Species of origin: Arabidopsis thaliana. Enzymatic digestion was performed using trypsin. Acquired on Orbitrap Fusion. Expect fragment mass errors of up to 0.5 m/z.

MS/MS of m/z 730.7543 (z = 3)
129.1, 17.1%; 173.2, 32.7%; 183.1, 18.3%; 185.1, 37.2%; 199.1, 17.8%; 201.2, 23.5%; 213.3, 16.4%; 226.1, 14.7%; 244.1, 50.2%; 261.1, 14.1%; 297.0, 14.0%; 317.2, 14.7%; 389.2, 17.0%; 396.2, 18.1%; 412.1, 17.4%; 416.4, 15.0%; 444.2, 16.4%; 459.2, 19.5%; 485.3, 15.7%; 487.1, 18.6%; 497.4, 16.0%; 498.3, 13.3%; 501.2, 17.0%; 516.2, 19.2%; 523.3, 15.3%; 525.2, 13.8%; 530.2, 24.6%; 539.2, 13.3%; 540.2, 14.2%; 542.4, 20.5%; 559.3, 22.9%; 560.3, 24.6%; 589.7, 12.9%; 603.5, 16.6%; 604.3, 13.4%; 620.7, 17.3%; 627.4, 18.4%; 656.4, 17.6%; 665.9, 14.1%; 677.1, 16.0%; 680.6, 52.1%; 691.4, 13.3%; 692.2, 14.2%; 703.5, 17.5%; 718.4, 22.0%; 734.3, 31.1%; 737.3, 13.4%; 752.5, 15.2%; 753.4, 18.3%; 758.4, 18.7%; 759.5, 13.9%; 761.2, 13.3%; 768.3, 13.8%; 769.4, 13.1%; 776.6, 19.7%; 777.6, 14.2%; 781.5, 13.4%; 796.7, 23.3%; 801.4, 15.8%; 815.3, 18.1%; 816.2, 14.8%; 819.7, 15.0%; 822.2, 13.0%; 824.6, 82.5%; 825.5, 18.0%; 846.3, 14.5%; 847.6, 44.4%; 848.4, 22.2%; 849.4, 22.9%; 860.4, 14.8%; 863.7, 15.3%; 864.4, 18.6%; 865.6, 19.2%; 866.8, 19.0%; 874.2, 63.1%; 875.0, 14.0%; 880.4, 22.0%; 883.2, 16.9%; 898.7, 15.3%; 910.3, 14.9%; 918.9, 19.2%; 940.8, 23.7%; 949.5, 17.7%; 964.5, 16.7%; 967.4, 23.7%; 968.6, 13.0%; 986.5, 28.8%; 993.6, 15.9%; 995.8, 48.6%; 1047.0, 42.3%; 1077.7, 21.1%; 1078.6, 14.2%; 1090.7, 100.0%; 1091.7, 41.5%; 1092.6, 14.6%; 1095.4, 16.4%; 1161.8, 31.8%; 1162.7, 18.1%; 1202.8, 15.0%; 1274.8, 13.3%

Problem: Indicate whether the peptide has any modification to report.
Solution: No.

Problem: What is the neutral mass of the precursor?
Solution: The value is 2189.241 Da, the product of (m/z − 1.00728) and 3.

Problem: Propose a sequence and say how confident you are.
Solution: VTGGEVGAASSLAPKIGPLGLAPK (prob. 99%)

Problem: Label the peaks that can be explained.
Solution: 129.1 (y1-H2O), 173.2 (a2), 183.1 (b2-H2O), 201.2 (b2), 244.1 (y2), 444.2 (b5), 485.3 (y5), 734.3 (y8-H2O), 752.5 (y8), 824.6 (y18 2+), 847.6 (y9-H2O), 848.4 (y9-H2O M+1), 865.6 (y9), 874.2 (y19 2+), 967.4 (y21 2+), 993.6 (y10), 995.8 (y22 2+), 1090.7 (y11), 1091.7 (y11 M+1), 1161.8 (y12), 1162.7 (y12 M+1), 1274.8 (y13)

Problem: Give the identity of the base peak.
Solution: The peak at m/z 1090.7 comes from y11, that is, the last 11 residues (PKIGPLGLAPK), charge 1+.

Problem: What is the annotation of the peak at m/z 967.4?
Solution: mz=967.4; ion=y21 2+; description=the last 21 residues (GEVGAASSLAPKIGPLGLAPK), charge 2+

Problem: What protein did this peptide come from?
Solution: Large ribosomal subunit protein uL11z (RPL12A, P50883), residues 17 to 40; the same sequence is also encoded elsewhere (other genes: 2).